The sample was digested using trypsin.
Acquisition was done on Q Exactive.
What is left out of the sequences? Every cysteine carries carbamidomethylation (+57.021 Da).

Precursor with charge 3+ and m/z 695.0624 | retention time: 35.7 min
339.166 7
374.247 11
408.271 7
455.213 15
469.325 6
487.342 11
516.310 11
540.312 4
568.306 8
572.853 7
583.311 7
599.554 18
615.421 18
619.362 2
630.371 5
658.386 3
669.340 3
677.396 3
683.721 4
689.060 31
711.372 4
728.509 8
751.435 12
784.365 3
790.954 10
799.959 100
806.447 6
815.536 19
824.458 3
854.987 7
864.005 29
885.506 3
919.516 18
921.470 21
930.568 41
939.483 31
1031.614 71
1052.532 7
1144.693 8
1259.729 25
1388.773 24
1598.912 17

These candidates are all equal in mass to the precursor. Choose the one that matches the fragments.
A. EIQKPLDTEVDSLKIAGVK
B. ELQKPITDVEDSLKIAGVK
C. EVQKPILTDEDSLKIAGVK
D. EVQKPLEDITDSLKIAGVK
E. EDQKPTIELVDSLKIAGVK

D; EVQKPLEDITDSLKIAGVK. Matches (b and y ions) = 10 for A, 7 for B, 12 for C, 20 for D and 7 for E.

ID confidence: confident
Fragment annotation: [(339.166, "b(3)-H2O"), (374.247, "y(4)"), (408.271, "y(8)^2"), (455.213, "internal PLED"), (516.310, "y(10)^2"), (568.306, "b(10)-H2O^2"), (572.853, "y(11)^2"), (615.421, "y(6)"), (630.371, "y(12)^2"), (669.340, "b(12)-H2O^2"), (677.396, "b(6)-H2O"), (689.060, "precursor-H2O^3"), (728.509, "y(7)"), (751.435, "y(14)^2"), (790.954, "y(15)-H2O^2"), (799.959, "y(15)^2"), (806.447, "b(7)-H2O"), (815.536, "y(8)"), (824.458, "b(7)"), (864.005, "y(16)^2"), (919.516, "b(17)^2"), (921.470, "b(8)-H2O"), (930.568, "y(9)"), (939.483, "b(8)"), (1031.614, "y(10)"), (1144.693, "y(11)"), (1259.729, "y(12)"), (1388.773, "y(13)"), (1598.912, "y(15)")]